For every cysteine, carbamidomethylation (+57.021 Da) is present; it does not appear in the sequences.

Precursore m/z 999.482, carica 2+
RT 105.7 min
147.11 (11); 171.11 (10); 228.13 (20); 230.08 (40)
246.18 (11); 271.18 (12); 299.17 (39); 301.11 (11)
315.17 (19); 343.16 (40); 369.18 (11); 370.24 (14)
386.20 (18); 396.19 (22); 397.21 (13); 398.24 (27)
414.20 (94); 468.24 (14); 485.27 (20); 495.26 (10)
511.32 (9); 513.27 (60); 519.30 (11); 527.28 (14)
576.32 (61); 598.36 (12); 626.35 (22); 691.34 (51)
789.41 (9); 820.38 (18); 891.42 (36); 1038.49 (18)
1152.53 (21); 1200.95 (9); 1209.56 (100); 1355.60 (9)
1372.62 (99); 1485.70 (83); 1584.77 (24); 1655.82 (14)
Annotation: 147.11 y1, 171.11 int. GL, 228.13 int. GGL, 230.08 b3, 246.18 y2, 299.17 int. GGLA, 315.17 a4, 343.16 b4, 386.20 a5, 396.19 b5-18, 414.20 b5, 485.27 a6, 495.26 b6-18, 513.27 b6, 519.30 y4, 576.32 y5, 598.36 a7, 626.35 b7, 691.34 y6, 789.41 b8, 820.38 y7, 891.42 y8, 1038.49 y9, 1152.53 y10, 1209.56 y11, 1355.60 y12-17, 1372.62 y12, 1485.70 y13, 1584.77 y14, 1655.82 y15
Leading candidate: DGGLAVLYGNFAEN[+0.9840]GCIVK (99%)
PTMs: deamidation on N14
Molecular formula: C88H136N22O29S
Theoretical neutral mass: 1996.9564 Da
Backbone bonds with an ion: 15 of 18
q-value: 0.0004
Species: Escherichia coli
Neutral mass: 1996.949 Da

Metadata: Organism(s): Escherichia coli. Conditions of this sample: strain: K-12; material: cell pellet; medium: M9 minimal medium with glucose. Digested with trypsin. Fragmentation by HCD; spectra measured on Q Exactive Plus.